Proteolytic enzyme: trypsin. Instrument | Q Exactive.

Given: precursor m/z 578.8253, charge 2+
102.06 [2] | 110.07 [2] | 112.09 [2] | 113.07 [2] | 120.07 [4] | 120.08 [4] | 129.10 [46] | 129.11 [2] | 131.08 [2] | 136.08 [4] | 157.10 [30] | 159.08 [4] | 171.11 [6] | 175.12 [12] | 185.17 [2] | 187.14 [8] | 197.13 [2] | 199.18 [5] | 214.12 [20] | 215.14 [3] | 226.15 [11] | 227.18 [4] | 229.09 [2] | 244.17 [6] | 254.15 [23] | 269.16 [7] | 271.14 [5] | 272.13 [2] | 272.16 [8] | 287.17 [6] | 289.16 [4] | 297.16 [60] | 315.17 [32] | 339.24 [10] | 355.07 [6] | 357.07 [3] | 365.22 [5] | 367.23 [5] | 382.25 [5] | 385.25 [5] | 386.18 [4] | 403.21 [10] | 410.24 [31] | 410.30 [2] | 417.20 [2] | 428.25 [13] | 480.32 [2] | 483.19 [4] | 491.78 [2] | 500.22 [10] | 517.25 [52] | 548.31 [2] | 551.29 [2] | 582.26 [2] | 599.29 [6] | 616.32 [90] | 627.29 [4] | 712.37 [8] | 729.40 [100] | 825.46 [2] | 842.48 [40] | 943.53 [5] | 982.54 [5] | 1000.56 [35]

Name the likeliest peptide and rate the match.
1. (+43.01)-LGTLLVNNNR, probable

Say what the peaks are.
y1	175.12
y2	289.16
y3	403.21
y4	517.25
y5	616.32
y6	729.40
y7	842.48
y8	943.53
y9	1000.56
b1	157.10
b2	214.12
b3	315.17
b4	428.25
b9	982.54
y2-17	272.13
y3-17	386.18
y4-17	500.22
y5-17	599.29
y6-17	712.37
y7-17	825.46
y9-18(2+)	491.78
b3-18	297.16
b4-18	410.24
a1	129.10
a3	287.17
internal GT-28	131.08
internal GT	159.08
internal TL-28	187.14
internal TL-18	197.13
internal LL-28	199.18
internal TL	215.14
internal LL	227.18
internal NN	229.09
internal GTLL	385.25
R-17 immonium	112.09
R immonium	129.11

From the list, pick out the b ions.
b1, b2, b3, b4 and b9.

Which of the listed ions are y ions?
y1, y2, y3, y4, y5, y6, y7, y8 and y9.